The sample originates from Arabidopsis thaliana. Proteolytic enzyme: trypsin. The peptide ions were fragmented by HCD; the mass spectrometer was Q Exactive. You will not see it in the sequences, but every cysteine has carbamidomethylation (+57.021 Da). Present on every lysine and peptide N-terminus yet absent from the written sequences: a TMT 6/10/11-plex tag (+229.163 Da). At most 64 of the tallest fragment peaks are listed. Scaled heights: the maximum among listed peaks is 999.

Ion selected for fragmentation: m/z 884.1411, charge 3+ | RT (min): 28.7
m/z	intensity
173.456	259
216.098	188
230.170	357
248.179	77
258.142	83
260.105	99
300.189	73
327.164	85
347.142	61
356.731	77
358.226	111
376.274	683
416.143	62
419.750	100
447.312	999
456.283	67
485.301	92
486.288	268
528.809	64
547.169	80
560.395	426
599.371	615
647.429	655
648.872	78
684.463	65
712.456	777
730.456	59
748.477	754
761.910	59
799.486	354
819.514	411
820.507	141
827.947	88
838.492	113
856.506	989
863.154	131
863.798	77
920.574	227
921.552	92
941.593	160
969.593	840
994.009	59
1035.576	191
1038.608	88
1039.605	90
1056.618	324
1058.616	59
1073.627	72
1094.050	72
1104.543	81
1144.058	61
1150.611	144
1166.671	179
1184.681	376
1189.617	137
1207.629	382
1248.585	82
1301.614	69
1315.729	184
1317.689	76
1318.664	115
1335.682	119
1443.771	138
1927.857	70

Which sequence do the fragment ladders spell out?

For precursor m/z 884.1411 and charge 3+: neutral mass 2649.401 Da.

The y series is read from the C-terminus and starts from water plus a proton (19.018):
y1 376.274: +357.256 = K(+229.16)
y2 447.312: +71.038 = A
y3 560.395: +113.083 = L/I
y4 647.429: +87.034 = S
y5 748.477: +101.048 = T
y6 819.514: +71.037 = A
y7 920.574: +101.060 = T
y9 1150.611: +230.037 = tentatively D + D
y10 1207.629: +57.018 = G
y11 1335.682: +128.053 = Q
From the last y ion up to MH+: 1314.73 = residues not identified by this step

b ladder as read from the N-terminus, with a proton (1.007) as the base:
b1 358.226: +357.219 = Q with the terminal +229.16
b2 486.288: +128.062 = Q
b3 599.371: +113.083 = L/I
b4 712.456: +113.085 = L/I
b5 799.486: +87.030 = S
b6 856.506: +57.020 = G
b7 969.593: +113.087 = L/I
b8 1056.618: +87.025 = S
b9 1184.681: +128.063 = Q
b10 1315.729: +131.048 = M
b11 1443.771: +128.042 = Q

Together the steps give QQLLSGLSQMQG[230.037]TATSLAK, with each open stretch written as its mass. Any L could be I.

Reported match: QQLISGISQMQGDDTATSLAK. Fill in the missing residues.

230.037 = DD (calculated 230.054)
The whole peptide comes to 2649.405 Da, against 2649.401 measured.

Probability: 99%
Peak annotations:
y2 447.312
b6 856.506
b7 969.593
b4 712.456
y5 748.477
y1 376.274
y4 647.429
b3 599.371
y3 560.395
y6 819.514
y10 1207.629
b9 1184.681
whole tag 230.170
b5 799.486
b8 1056.618
b2 486.288
y7 920.574
y8 1035.576
int(SQ) 216.098
b10 1315.729
b9-H2O 1166.671
a7 941.593
y9 1150.611
b11 1443.771
y10-H2O 1189.617
y11 1335.682
y11-NH3 1318.664
b6-H2O 838.492
b1 358.226
int(QM) 260.105
b8-NH3 1039.605
b8-H2O 1038.608
int(ISG) 258.142
y11-H2O 1317.689
a4 684.463
int(QGDD) 416.143
y5-H2O 730.456